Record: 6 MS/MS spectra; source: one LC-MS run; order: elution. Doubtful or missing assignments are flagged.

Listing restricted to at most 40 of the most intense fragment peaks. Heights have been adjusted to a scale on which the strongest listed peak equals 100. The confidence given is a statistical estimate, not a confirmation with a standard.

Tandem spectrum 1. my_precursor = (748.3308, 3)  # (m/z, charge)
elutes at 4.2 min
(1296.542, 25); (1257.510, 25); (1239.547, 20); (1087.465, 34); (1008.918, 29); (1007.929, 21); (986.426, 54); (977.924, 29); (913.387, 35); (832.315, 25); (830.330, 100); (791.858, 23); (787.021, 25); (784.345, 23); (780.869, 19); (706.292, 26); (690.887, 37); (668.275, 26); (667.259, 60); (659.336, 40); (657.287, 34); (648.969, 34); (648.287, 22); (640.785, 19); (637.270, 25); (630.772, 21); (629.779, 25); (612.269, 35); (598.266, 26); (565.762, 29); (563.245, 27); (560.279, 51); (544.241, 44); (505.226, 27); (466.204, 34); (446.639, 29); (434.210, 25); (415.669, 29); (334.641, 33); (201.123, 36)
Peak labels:
* 667.26 = y5
* 830.33 = y6 +Y
* 415.67 = y6 2+
* 986.43 = y8 +GV
* 1087.47 = y9 +T
* 544.24 = y9 2+
* 657.29 = y11 2+ +PE
* 1007.93 = y17 2+
* 648.29 = y11-H2O 2+
* 706.29 = y12-NH3 2+
* 913.39 = b8-NH3
* 505.23 = b9-H2O 2+
* 1239.55 = b11-H2O
* 1296.54 = b12-H2O
* 201.12 = a2
Candidate: EVDEDKVDPETGVYEM[Oxidation]TDR 90%
Elemental formula: C92H143N23O40S; Theoretical neutral mass: 2241.9583 Da; Precursor mass error: +5.4 ppm; Intensity explained: 44%; Cleavages seen: 6 of 18; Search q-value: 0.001

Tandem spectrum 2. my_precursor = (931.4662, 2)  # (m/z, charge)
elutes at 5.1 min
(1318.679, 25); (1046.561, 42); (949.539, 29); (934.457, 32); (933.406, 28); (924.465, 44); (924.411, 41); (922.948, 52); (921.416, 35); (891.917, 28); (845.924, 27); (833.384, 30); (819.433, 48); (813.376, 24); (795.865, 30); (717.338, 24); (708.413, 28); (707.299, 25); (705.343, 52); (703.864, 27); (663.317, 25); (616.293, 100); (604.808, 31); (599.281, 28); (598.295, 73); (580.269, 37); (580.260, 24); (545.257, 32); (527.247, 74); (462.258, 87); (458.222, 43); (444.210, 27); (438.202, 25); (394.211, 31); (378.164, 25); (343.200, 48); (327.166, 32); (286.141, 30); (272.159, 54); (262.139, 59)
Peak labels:
* 262.14 = y2 +DK
* 462.26 = y4 +SI
* 705.34 = y6 +NE
* 272.16 = b3 +ATV
* 343.20 = b4 +A
* 458.22 = b5 +D
* 545.26 = b6 +S
* 616.29 = b7 +A
* 717.34 = b8 +T
* 527.25 = b6-H2O
* 813.38 = b9-H2O
* 922.95 = precursor-NH3 2+
* 286.14 = int. VAD
* 444.21 = int. LNES
Candidate: ATVADSATNVNLNESIDK 99%
Elemental formula: C76H128N22O32; Theoretical neutral mass: 1860.9065 Da; Precursor mass error: +6.1 ppm; Intensity explained: 45%; Cleavages seen: 9 of 17; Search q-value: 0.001

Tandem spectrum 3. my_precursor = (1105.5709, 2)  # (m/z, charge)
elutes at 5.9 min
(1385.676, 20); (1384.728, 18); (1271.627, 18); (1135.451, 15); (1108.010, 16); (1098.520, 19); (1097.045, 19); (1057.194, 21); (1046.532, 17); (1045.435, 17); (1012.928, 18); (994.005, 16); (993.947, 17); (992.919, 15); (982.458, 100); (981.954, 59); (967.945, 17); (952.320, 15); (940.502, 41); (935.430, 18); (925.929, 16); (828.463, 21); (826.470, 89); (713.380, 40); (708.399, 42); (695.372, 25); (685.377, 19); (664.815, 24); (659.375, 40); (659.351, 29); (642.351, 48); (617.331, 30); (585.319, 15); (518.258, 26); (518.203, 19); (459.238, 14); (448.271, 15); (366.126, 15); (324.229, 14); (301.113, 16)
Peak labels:
* 518.26 = y5
* 617.33 = y6 +V
* 642.35 = b6
* 713.38 = b7 +A
* 826.47 = b8 +I
* 940.50 = b9 +N
* 695.37 = b7-H2O
* 1097.05 = precursor-NH3 2+
Candidate: LIQTDAAINPGNSGGALVNAEGK 90%
Elemental formula: C93H156N28O34; Theoretical neutral mass: 2209.1339 Da; Precursor mass error: -3.0 ppm; Intensity explained: 30%; Cleavages seen: 6 of 22; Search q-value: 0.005

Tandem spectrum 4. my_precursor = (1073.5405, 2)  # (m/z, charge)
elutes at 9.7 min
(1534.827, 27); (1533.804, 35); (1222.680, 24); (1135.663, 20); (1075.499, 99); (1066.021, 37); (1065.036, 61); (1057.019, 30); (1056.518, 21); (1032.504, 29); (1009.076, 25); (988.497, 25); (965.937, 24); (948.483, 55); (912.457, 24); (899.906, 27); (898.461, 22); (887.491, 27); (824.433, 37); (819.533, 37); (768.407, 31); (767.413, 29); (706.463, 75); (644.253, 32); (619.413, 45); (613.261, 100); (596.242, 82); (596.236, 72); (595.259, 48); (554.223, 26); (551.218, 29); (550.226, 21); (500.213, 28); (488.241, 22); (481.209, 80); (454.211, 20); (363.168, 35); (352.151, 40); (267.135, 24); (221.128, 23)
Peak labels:
* 619.41 = y5
* 706.46 = y6 +S
* 819.53 = y7 +I
* 1533.80 = y14
* 767.41 = y14 2+
* 824.43 = y15 2+ +N
* 948.48 = y17 2+ +TF
* 352.15 = b3 +SYT
* 613.26 = b5 +FN
* 481.21 = b4-H2O
* 595.26 = b5-H2O
* 596.24 = b5-NH3
* 1065.04 = precursor-NH3 2+
* 363.17 = int. TFN
* 644.25 = int. PTNSDE
Candidate: SYTFNPTNSDEAISFLVIK 90%
Elemental formula: C98H148N22O32; Theoretical neutral mass: 2145.0630 Da; Precursor mass error: +1.6 ppm; Intensity explained: 50%; Cleavages seen: 7 of 18; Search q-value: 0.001

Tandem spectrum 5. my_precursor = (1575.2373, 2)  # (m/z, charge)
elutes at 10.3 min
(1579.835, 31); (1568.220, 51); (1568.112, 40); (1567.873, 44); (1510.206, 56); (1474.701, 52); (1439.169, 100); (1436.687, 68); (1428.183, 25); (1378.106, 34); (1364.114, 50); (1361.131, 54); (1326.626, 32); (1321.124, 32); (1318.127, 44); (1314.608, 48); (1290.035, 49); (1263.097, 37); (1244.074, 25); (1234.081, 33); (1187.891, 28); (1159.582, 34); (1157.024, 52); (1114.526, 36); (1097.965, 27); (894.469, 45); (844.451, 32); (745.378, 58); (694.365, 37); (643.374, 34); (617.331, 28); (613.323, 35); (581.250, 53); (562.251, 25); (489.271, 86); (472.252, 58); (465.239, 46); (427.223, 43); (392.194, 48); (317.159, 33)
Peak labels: none
Candidate: not identified

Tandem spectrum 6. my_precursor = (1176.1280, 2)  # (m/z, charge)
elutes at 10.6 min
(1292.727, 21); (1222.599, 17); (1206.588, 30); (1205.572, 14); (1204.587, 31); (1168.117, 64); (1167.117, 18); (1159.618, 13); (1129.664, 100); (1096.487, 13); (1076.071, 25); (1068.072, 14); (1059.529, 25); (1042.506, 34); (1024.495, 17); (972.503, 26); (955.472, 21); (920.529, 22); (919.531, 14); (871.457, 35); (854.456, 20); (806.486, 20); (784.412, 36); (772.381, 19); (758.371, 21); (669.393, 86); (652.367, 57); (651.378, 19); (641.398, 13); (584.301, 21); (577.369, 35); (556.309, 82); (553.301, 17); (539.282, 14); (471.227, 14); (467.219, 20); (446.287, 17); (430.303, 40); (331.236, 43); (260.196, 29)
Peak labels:
* 260.20 = y2 +LK
* 331.24 = y3 +A
* 430.30 = y4 +V
* 577.37 = y5 +F
* 919.53 = y8 +NDI
* 1129.66 = y10 +PI
* 1292.73 = y11 +Y
* 1076.07 = y19 2+
* 556.31 = b5
* 669.39 = b6 +I
* 784.41 = b7 +D
* 871.46 = b8 +S
* 972.50 = b9 +T
* 1059.53 = b10 +S
* 1222.60 = b11 +Y
* 539.28 = b5-NH3
* 651.38 = b6-H2O
* 652.37 = b6-NH3
* 955.47 = b9-NH3
* 1042.51 = b10-NH3
* 1204.59 = b11-H2O
* 1205.57 = b11-NH3
* 641.40 = a6
* 1167.12 = precursor-H2O 2+
* 553.30 = int. PINDI
Candidate: TVLNQIDSTSYPINDIFVALK 99%
Elemental formula: C107H171N25O34; Theoretical neutral mass: 2350.2420 Da; Precursor mass error: -0.2 ppm; Intensity explained: 73%; Cleavages seen: 13 of 20; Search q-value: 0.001

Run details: Source organism: Acetivibrio thermocellus DSM 2360. Experimental condition: strain: DSM 2360; material: secretome; medium: MTC medium with cellobiose; treatment: vehicle (DMSO). Cleavage enzyme: trypsin. Data acquired on timsTOF HT.